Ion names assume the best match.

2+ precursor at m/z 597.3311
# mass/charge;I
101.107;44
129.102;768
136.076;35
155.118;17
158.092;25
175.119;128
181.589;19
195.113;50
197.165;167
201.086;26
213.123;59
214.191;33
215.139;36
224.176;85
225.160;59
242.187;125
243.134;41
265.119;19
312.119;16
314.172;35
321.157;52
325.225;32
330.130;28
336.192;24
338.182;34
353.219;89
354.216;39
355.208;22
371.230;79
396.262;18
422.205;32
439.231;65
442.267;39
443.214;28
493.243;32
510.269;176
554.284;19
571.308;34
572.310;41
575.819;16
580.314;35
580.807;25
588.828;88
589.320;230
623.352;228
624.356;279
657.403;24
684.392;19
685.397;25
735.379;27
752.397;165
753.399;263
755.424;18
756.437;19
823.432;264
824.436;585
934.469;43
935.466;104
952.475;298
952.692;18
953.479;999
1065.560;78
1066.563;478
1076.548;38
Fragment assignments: 175.119: y1 +R | 338.182: y2 +Y | 752.397: y6 | 201.086: b2 +AE | 314.172: b3 +L | 442.267: b4 +K | 510.269: b9++ | 158.092: y1-NH3 | 321.157: y2-NH3 | 735.379: y6-NH3 | 588.828: p-NH3++ | 101.107: immonium K | 136.076: immonium Y
Putative peptide: AELKTIAEYR [likely, 70%]; alternatively LKETGYVVER [unlikely, 10%]
More than one peptide fits the precursor and some of the fragments.

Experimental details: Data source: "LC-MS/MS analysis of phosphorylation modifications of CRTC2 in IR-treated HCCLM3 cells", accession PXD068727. Sample: Homo sapiens. Recorded for this sample: strain: HCCLM3; material: cells; treatment: ionizing irradiation; extract: CRTC2 pull-down, tryptic digest. The sample was digested using trypsin. Instrument = Orbitrap Eclipse; fragmentation = HCD.